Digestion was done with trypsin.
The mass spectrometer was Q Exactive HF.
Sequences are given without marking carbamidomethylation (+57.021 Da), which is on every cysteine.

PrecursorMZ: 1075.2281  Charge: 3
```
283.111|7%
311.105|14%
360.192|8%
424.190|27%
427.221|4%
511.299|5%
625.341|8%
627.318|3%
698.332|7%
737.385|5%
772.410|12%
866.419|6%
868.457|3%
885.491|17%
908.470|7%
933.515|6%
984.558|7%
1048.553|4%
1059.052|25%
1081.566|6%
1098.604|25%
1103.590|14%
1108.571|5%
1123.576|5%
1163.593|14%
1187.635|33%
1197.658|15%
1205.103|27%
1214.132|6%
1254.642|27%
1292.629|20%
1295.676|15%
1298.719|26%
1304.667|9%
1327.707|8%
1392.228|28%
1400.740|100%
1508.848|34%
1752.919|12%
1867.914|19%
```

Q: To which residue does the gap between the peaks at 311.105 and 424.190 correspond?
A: Peak-to-peak difference 113.085; matches leucine or isoleucine (L/I), residue mass 113.084.

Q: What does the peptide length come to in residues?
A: Its length is 28 residues.

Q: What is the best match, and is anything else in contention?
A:
- M(ox)YLPLSEPAPLKDDEPITVNVLFNHVQK [very high]

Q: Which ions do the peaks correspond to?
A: 283.111 is a2, 311.105 is b2, 360.192 is b3-64, 424.190 is b3, 511.299 is y4, 625.341 is y5, 698.332 is internal PLKDDE, 772.410 is y6, 868.457 is y7-17, 885.491 is y7, 984.558 is y8, 1081.566 is y9-17, 1098.604 is y9, 1103.590 is y19^2, 1187.635 is y21^2, 1197.658 is y10, 1295.676 is y23^2, 1298.719 is y11, 1392.228 is y25-17^2, 1400.740 is y25^2, 1508.848 is y13, 1752.919 is y15